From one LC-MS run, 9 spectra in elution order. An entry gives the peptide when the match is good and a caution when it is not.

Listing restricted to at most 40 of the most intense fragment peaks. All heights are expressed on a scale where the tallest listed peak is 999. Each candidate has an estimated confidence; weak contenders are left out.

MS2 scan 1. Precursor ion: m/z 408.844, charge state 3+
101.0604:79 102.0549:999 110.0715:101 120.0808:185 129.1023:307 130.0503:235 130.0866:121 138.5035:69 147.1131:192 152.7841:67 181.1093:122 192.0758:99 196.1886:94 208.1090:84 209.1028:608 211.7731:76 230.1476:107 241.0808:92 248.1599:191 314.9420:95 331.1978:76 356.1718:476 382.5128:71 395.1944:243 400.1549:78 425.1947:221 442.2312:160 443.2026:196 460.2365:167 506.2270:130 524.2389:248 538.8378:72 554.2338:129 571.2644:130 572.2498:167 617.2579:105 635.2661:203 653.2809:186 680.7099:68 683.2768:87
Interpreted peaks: 147.1131: y1; 248.1599: y2; 395.1944: y3; 524.2389: y4; 653.2809: y5; 209.1028: b2; 356.1718: b3; 443.2026: b4; 572.2498: b5; 129.1023: y1-H2O; 130.0866: y1-NH3; 230.1476: y2-H2O; 331.1978: y3-CH4SO; 460.2365: y4-CH4SO; 506.2270: y4-H2O; 635.2661: y5-H2O; 425.1947: b4-H2O; 554.2338: b5-H2O; 683.2768: b6-H2O; 181.1093: a2; 102.0549: immonium E; 110.0715: immonium H; 120.0808: immonium F
Candidate peptides:
#1 AHFSEEEM(ox)TK, firm, 99%
Bond coverage: 8 of 9

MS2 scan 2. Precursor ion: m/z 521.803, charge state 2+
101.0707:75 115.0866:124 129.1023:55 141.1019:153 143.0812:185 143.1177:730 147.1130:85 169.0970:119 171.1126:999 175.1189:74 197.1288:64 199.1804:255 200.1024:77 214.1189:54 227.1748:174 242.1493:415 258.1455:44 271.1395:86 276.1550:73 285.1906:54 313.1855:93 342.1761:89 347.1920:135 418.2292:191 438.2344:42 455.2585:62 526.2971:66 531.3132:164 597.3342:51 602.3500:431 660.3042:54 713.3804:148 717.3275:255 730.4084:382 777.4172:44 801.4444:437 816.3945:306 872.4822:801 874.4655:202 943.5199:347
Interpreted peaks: 147.1130: y1; 276.1550: y2; 347.1920: y3; 418.2292: y4; 531.3132: y5; 602.3500: y6; 730.4084: y7; 801.4444: y8; 872.4822: y9; 943.5199: y10; 171.1126: b2; 242.1493: b3; 313.1855: b4; 129.1023: y1-H2O; 258.1455: y2-H2O; 713.3804: y7-NH3; 143.1177: a2; 285.1906: a4; 115.0866: internal-AA-CO; 143.0812: internal-AA; 200.1024: internal-AQ; 214.1189: internal-AAA; 271.1395: internal-AAQ; 342.1761: internal-AAAQ; 101.0707: immonium Q
Candidate peptides:
#1 VAAAQALAAEK, good, 90%
Bond coverage: 10 of 10

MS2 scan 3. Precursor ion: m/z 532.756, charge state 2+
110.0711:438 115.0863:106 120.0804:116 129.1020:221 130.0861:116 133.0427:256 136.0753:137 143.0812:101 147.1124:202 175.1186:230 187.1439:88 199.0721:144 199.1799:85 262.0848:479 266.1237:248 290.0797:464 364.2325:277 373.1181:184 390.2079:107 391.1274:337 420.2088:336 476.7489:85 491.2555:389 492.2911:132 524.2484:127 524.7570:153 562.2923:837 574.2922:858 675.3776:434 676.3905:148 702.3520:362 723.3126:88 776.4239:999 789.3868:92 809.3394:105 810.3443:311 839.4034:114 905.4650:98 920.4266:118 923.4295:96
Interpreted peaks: 175.1186: y1; 809.3394: y7; 143.0812: b2; 115.0863: a2; 524.2484: precursor-NH3 2+
Candidate peptides:
#1 AALSETDMAR, good, 90%
Bond coverage: 3 of 9

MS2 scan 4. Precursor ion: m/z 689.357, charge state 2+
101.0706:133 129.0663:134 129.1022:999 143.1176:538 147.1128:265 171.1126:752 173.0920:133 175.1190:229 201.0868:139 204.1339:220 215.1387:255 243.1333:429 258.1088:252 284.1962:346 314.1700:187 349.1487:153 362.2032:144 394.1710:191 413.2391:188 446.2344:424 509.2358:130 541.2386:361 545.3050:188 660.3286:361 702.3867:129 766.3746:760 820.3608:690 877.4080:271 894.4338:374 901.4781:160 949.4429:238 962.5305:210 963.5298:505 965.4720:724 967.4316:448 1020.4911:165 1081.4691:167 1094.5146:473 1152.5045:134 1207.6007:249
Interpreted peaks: 147.1128: y1; 362.2032: y3; 509.2358: y4; 766.3746: y7; 894.4338: y8; 965.4720: y9; 1094.5146: y10; 1207.6007: y11; 171.1126: b2; 284.1962: b3; 413.2391: b4; 129.1022: y1-H2O; 877.4080: y8-NH3; 901.4781: y9-CH4SO; 143.1176: a2; 173.0920: internal-EA-CO; 201.0868: internal-EA; 215.1387: internal-LE-CO; 243.1333: internal-LE; 314.1700: internal-LEA; 101.0706: immonium Q
Candidate peptides:
#1 AVLEAQGSIM(ox)TNK, firm, 99%
Bond coverage: 8 of 12
Likely interfering peptide: EPANFC(cam)DVGGGAGK (2+), giving 204.1339: y2; 446.2344: y6; 545.3050: y7; 660.3286: y8; 820.3608: y9; 967.4316: y10; 1081.4691: y11; 1152.5045: y12

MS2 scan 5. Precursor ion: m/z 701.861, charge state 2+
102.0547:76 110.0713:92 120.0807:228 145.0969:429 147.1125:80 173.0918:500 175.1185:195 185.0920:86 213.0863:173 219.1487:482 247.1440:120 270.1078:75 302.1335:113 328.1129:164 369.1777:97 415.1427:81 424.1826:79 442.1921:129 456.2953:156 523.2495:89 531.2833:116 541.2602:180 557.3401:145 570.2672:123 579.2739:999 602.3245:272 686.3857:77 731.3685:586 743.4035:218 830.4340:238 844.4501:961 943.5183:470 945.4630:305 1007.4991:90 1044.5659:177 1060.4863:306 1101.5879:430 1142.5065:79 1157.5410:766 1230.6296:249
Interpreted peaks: 175.1185: y1; 531.2833: y4; 602.3245: y5; 731.3685: y6; 844.4501: y7; 943.5183: y8; 1044.5659: y9; 1101.5879: y10; 1230.6296: y11; 173.0918: b2; 302.1335: b3; 442.1921: b5-H2O; 541.2602: b6-H2O; 145.0969: a2; 102.0547: immonium E
Candidate peptides:
#1 TAEGTVIEAQLDR, firm, 99%
Bond coverage: 9 of 12

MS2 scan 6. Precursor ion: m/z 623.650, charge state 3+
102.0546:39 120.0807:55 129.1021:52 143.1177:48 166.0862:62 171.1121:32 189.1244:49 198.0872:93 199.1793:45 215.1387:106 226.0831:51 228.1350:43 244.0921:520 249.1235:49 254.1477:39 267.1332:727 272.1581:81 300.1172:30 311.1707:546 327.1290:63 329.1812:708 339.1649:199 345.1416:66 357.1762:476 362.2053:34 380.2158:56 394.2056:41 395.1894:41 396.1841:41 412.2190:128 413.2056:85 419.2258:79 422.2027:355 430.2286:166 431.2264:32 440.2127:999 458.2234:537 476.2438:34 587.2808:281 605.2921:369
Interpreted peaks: 129.1021: y1-H2O; 102.0546: immonium E; 120.0807: immonium F
Candidate peptides:
#1 KFPMLEPQQEYM(ox)LAK, speculative, 35%
#2 KFPM(ox)LEPQQEYMLAK, speculative, 25%

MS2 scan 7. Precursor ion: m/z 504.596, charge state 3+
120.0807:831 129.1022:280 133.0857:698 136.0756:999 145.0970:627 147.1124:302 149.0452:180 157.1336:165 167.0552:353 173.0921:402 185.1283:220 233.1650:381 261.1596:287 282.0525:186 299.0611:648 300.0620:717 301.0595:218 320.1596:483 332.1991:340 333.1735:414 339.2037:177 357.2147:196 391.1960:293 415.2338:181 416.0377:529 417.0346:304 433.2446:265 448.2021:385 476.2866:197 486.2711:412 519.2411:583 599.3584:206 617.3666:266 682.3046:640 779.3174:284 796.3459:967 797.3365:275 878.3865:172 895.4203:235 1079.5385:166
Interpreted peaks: 147.1124: y1; 333.1735: y3; 448.2021: y4; 519.2411: y5; 682.3046: y6; 796.3459: y7; 895.4203: y8; 1079.5385: y10; 173.0921: b2; 320.1596: b3; 433.2446: b4; 617.3666: b6; 129.1022: y1-H2O; 779.3174: y7-NH3; 878.3865: y8-NH3; 415.2338: b4-H2O; 486.2711: b5-H2O; 599.3584: b6-H2O; 145.0970: a2; 157.1336: internal-IA-CO; 185.1283: internal-IA; 233.1650: internal-FI-CO; 261.1596: internal-FI; 332.1991: internal-AFI; 120.0807: immonium F; 136.0756: immonium Y
Candidate peptides:
#1 TAFIALVNYADGEK, firm, 99%
Bond coverage: 10 of 13

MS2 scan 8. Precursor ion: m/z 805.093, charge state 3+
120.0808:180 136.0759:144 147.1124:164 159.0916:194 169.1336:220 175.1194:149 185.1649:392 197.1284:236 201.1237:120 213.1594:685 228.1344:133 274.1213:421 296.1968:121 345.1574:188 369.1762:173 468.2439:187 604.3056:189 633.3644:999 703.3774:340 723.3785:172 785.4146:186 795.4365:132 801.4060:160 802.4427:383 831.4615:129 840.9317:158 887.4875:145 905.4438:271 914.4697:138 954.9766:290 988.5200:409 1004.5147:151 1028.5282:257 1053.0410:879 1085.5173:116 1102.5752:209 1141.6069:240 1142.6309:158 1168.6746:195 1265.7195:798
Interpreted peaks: 175.1194: y1; 604.3056: y5; 703.3774: y6; 802.4427: y7; 988.5200: y8; 785.4146: b7; 914.4697: b8; 1085.5173: b10; 159.0916: immonium W
Candidate peptides:
#1 IREDATVENGLNIWVVSDNLR, good, 90%
Bond coverage: 8 of 20

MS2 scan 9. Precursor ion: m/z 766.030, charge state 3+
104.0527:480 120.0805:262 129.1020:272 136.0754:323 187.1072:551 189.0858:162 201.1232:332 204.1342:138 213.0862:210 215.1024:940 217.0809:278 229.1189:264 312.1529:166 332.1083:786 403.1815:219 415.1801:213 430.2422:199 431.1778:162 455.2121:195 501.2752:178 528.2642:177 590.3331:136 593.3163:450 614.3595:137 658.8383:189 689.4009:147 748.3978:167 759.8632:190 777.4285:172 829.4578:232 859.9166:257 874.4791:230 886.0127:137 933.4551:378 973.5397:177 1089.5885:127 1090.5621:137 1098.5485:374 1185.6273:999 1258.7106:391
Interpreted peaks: 1098.5485: y9; 759.8632: y13 2+; 859.9166: y15 2+; 933.4551: y16 2+; 217.0809: b2; 332.1083: b3; 431.1778: b4; 189.0858: a2; 403.1815: a4; 120.0805: immonium F
Candidate peptides:
#1 TDDVFSIASFDPSKFTESFR, good, 90%
Bond coverage: 6 of 19
Likely interfering peptide: DLADLLAAEKPGTLLYLAGTPR (3+), giving 229.1189: b2; 415.1801: b4; 430.2422: y4; 501.2752: y5; 528.2642: b5; 614.3595: y6; 777.4285: y7; 1258.7106: y12

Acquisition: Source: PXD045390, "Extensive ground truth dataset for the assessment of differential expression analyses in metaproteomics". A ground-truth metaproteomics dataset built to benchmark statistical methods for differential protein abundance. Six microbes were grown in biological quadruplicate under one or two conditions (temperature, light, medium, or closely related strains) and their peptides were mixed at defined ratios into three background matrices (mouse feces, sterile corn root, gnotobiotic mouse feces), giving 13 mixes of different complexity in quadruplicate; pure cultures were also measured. Cleaved with trypsin. Which instrument and fragmentation? Orbitrap Exploris 480 and HCD.